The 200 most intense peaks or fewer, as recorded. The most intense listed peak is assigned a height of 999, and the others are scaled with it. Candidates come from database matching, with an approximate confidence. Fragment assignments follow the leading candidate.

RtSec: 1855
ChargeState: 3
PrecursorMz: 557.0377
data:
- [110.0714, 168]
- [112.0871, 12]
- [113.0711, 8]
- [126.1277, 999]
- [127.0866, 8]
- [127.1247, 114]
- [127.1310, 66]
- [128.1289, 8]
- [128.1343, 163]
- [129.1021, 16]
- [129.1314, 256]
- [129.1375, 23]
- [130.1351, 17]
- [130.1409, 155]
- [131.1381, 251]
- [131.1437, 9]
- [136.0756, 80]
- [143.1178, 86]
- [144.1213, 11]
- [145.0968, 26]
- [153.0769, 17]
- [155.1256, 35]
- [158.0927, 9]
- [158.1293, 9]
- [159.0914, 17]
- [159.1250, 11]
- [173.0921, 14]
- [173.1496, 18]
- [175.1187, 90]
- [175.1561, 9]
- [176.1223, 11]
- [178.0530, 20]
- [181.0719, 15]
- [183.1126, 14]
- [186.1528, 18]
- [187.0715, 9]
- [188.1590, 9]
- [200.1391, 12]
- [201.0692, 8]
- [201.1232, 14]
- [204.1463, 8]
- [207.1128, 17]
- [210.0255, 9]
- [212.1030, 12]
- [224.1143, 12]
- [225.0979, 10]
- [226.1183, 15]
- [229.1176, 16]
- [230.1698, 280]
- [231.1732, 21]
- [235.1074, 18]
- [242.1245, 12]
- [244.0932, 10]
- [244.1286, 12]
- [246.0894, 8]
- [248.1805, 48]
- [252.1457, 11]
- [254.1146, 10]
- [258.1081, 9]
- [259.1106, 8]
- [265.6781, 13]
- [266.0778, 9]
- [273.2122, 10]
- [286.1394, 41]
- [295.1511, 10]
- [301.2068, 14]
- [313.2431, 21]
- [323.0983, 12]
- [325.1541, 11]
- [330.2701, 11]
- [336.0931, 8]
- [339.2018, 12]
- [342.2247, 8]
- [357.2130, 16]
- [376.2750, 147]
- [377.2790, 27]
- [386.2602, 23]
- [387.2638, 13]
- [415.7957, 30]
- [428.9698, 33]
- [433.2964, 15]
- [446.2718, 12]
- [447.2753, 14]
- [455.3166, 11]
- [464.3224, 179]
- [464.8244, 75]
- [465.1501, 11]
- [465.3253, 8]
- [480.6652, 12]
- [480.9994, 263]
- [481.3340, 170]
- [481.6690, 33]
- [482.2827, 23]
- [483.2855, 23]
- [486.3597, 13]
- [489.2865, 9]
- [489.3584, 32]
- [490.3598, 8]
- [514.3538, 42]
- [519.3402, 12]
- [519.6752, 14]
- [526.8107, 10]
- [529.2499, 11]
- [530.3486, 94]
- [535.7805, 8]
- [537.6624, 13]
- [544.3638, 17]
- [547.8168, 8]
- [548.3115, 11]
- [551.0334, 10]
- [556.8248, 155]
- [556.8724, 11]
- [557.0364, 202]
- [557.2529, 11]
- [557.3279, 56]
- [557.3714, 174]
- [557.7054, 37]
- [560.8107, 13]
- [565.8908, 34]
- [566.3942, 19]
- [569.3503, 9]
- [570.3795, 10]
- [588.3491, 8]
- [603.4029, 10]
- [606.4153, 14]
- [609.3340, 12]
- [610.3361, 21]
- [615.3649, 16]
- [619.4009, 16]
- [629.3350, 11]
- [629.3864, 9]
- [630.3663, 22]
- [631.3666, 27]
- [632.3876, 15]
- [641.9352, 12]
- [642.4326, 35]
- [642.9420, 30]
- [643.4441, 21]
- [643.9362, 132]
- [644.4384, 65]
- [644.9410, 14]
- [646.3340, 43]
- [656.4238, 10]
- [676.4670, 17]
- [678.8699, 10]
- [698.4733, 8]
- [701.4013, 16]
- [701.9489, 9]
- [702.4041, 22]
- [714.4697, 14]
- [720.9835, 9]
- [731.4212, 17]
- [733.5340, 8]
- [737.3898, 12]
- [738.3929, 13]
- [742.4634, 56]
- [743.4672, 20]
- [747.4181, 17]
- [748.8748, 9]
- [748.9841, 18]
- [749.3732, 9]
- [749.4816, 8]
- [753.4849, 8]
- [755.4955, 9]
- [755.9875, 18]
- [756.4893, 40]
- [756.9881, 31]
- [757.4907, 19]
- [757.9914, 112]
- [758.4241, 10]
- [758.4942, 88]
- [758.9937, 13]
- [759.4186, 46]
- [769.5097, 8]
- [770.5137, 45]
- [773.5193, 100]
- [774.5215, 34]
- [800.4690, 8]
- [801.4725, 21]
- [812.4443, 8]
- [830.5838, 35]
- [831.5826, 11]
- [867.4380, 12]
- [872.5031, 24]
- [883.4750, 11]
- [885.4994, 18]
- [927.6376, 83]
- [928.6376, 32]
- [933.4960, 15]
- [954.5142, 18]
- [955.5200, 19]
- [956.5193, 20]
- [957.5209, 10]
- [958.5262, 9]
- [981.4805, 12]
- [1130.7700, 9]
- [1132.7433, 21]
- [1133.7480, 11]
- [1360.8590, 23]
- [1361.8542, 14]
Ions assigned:
y1 +K[TMT6plex]: 376.2750
y2 +K[TMT6plex]: 733.5340
y3 +P: 830.5838
y3++: 415.7957
y4 +P: 927.6376
y4++: 464.3224
y7+++ +GVK[TMT6plex]: 480.9994
y8+++ +D: 519.3402
b2 +LD: 229.1176
b3 +G: 286.1394
b5 +VK[TMT6plex]: 742.4634
y8-H2O++: 769.5097
a2: 201.1232
a5: 714.4697
p-H2O+++: 551.0334
p+++: 557.0364
cleaved tag: 230.1698
reporter: 126.1277
reporter: 127.1247
reporter: 127.1310
reporter: 128.1289
reporter: 128.1343
reporter: 129.1314
reporter: 129.1375
reporter: 130.1351
reporter: 130.1409
reporter: 131.1381
reporter: 131.1437
cleaved tag 13C: 231.1732
y1 13C: 377.2790
y4++ 13C: 464.8244
y4++ 13C2: 465.3253
y7+++ 13C: 481.3340
y7+++ 13C2: 481.6690
y8+++ 13C: 519.6752
p+++ 13C: 557.3714
p+++ 13C2: 557.7054
b5 13C: 743.4672
y3 13C: 831.5826
y4 13C: 928.6376
Sequence: LDGVK[TMT6plex]PPK[TMT6plex]K[TMT6plex]
Match probability: 99%
Modified residues: a TMT 6/10/11-plex tag on K5, a TMT 6/10/11-plex tag on K8 and a TMT 6/10/11-plex tag on K9 | Error: +0.4 ppm | Backbone bonds with an ion: 7 of 8 | Precursor neutral mass: 1668.091 Da

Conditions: The proteins underwent trypsin digestion.